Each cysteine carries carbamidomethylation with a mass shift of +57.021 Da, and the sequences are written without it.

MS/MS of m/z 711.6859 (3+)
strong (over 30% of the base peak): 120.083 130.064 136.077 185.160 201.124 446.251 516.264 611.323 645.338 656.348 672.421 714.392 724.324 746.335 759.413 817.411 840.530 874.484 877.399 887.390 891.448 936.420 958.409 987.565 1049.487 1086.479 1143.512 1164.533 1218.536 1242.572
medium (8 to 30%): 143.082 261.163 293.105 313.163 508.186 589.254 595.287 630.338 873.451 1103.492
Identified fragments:
595.287 y4+
724.324 y5+
887.390 y6+
958.409 y7+
1086.479 y8+
1143.512 y9+
1242.572 y10+
891.448 b8+
873.451 b8-H2O+
120.083 immonium F
136.077 immonium Y
Proposed sequence: IVTGLEMFVGQAYEQYER [high]
Molecular formula: C96H145N23O30S | Theoretical neutral mass: 2132.0248 Da | Precursor error: +5.2 ppm | Explained intensity: 36% | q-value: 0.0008 | Observed mass: 2132.036 Da | Residues whose order the peaks leave open: I1-F8, Q15-R18

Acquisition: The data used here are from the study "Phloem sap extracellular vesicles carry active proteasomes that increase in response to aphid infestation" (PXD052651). Taxon: Cucumis melo var. momordica. Sample details: material: phloem sap extracellular vesicles. Proteins were digested with trypsin. Measured on TripleTOF 5600.